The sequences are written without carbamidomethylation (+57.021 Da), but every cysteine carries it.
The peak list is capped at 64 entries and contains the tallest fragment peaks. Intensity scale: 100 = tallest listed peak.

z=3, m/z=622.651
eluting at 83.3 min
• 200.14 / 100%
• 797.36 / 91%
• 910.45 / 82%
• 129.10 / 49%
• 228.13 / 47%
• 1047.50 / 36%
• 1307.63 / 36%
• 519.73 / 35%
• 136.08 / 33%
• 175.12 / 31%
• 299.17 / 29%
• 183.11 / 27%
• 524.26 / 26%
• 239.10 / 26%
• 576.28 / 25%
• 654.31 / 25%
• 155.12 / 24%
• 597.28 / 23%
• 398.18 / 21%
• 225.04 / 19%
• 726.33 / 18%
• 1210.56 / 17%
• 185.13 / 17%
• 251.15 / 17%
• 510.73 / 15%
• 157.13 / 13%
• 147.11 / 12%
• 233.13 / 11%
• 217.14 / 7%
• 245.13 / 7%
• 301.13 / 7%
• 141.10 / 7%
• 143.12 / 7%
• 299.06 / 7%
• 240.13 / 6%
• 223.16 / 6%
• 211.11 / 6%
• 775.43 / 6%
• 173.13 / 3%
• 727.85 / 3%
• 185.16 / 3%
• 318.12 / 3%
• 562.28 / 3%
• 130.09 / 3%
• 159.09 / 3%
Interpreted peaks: 175.12 y(1) +R; 597.28 y(4) +YVC; 726.33 y(5) +E; 797.36 y(6) +A; 910.45 y(7) +L; 1047.50 y(8) +H; 524.26 y(8)(2+); 1307.63 y(10) +PY; 654.31 y(10)(2+); 727.85 y(11)(2+) +F; 228.13 b(2) +NL; 299.17 b(3) +A; 318.12 y(2)-NH3; 211.11 b(2)-NH3; 200.14 a(2); 157.13 int(LA-CO); 185.13 int(LA); 223.16 int(HL-CO); 251.15 int(HL); 301.13 int(YH); 398.18 int(PYH); 136.08 immonium Y
Assignment: NLALFPYHLAEYVCR
ID confidence: very high, 99%
Elemental formula: C87H128N22O22S; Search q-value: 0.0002; Measured neutral mass: 1864.931 Da

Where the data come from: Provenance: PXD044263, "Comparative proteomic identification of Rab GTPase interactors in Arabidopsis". The sample analysed here came from Arabidopsis thaliana. Peptides were generated by digestion with trypsin. Recorded on Q Exactive.